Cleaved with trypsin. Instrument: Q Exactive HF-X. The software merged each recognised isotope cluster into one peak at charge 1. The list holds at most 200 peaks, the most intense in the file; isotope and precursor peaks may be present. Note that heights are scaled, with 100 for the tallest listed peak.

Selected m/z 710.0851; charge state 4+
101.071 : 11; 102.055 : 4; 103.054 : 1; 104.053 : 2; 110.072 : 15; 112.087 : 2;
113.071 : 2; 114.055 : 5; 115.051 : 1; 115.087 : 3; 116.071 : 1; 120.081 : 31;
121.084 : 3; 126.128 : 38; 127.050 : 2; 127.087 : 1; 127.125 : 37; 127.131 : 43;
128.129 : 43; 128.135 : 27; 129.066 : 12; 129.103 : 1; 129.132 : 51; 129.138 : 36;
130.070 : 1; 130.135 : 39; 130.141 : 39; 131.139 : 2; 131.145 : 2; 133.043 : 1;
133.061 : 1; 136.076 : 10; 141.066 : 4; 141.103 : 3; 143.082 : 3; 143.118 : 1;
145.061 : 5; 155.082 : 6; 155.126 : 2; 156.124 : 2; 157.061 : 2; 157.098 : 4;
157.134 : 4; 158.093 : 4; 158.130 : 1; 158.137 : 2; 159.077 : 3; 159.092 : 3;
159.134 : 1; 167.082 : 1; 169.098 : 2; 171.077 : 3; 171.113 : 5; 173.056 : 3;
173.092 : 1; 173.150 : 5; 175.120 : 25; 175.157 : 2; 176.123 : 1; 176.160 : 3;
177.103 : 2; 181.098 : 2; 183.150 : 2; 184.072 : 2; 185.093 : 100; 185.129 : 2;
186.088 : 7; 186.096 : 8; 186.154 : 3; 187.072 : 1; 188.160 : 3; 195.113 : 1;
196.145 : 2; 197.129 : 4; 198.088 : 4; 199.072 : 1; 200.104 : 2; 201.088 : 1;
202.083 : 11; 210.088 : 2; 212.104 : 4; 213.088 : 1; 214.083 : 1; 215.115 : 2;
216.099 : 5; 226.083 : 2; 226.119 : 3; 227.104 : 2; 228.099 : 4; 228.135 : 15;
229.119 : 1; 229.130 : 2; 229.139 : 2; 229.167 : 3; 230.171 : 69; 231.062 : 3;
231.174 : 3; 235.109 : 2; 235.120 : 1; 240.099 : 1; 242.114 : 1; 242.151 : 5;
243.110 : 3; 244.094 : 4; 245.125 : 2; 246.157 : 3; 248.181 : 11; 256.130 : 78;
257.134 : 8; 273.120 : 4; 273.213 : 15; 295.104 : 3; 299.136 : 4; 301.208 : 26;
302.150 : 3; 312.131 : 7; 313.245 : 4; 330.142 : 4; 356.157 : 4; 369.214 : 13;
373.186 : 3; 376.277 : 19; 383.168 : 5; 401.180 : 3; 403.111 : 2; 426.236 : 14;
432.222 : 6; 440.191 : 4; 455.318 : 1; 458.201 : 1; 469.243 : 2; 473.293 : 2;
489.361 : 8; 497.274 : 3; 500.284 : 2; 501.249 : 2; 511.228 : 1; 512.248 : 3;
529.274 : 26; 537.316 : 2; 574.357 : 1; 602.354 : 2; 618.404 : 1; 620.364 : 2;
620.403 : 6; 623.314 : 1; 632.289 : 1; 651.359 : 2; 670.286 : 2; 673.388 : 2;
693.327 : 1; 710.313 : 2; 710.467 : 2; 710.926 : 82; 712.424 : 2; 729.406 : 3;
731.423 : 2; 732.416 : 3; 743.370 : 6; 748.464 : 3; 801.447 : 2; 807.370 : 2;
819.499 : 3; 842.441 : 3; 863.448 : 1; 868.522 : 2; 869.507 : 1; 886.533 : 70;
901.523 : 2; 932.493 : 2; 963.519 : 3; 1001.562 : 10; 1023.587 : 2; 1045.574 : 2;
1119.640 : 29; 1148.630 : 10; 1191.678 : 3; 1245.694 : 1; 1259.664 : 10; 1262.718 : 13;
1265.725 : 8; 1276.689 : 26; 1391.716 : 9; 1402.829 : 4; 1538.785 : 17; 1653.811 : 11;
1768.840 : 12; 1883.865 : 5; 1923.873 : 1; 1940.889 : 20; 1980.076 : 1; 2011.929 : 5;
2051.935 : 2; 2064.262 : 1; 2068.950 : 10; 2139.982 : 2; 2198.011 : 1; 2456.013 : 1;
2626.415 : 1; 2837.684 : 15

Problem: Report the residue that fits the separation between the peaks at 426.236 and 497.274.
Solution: Observed difference: 71.038. Matching residue: alanine (A). Residue mass: 71.037.

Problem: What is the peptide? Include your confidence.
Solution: (ac)-AAALGASGGAGAGDDDFDQFDK(tmt)PGAER
Confidence: 99%

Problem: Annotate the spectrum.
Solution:
m/z 101.071: imm(Q)
m/z 102.055: imm(E)
m/z 112.087: imm(R-NH3)
m/z 114.055: b1+
m/z 115.051: int. GG
m/z 115.087: int. AA-CO
m/z 120.081: imm(F)
m/z 121.084: imm(F) M+1
m/z 126.128: reporter ion
m/z 127.050: int. SG-H2O
m/z 127.087: int. PG-CO
m/z 127.125: reporter ion
m/z 127.131: reporter ion
m/z 128.129: reporter ion
m/z 128.135: reporter ion
m/z 129.066: int. GA
m/z 129.132: reporter ion
m/z 129.138: reporter ion
m/z 130.135: reporter ion
m/z 130.141: reporter ion
m/z 131.139: reporter ion
m/z 131.145: reporter ion
m/z 141.066: int. AS-H2O
m/z 143.082: int. AA
m/z 143.118: int. LG-CO
m/z 145.061: int. SG
m/z 155.082: int. PG
m/z 157.098: a2+
m/z 157.134: int. AL-CO
m/z 158.093: y1-NH3+
m/z 159.077: int. AS
m/z 167.082: b2-H2O+
m/z 171.113: int. LG
m/z 173.056: int. GD
m/z 173.092: int. AE-CO
m/z 175.120: y1+
m/z 176.123: y1+ M+1
m/z 184.072: int. SGG-H2O
m/z 185.093: b2+
m/z 185.129: int. AL
m/z 186.088: int. GGA
m/z 186.096: b2+ M+1
m/z 198.088: int. GAS-H2O
m/z 200.104: int. AGA
m/z 201.088: int. AE
m/z 202.083: int. SGG
m/z 216.099: int. GAS
m/z 226.119: int. PGA
m/z 228.135: a3+
m/z 229.139: a3+ M+1
m/z 230.171: whole tag
m/z 231.062: int. DD
m/z 231.174: whole tag M+1
m/z 242.151: int. ALG
m/z 243.110: int. GGAG
m/z 244.094: int. DQ
m/z 256.130: b3+
m/z 257.134: b3+ M+1
m/z 273.120: int. GASG
m/z 369.214: b4+
m/z 403.111: int. GDDD
m/z 426.236: b5+
m/z 432.222: y4+
m/z 455.318: int. K(tmt)P
m/z 473.293: int. DK(tmt)
m/z 497.274: b6+
m/z 512.248: y5-NH3+
m/z 529.274: y5+
m/z 620.364: int. FDK(tmt)
m/z 623.314: b8-H2O+
m/z 868.522: y6-H2O+
m/z 869.507: y6-NH3+
m/z 886.533: y6+
m/z 1001.562: y7+
m/z 1148.630: y8+
m/z 1259.664: y9-NH3+
m/z 1276.689: y9+
m/z 1391.716: y10+
m/z 1538.785: y11+
m/z 1653.811: y12+
m/z 1768.840: y13+
m/z 1883.865: y14+
m/z 1923.873: y15-NH3+
m/z 1940.889: y15+
m/z 2011.929: y16+
m/z 2051.935: y17-NH3+
m/z 2068.950: y17+
m/z 2139.982: y18+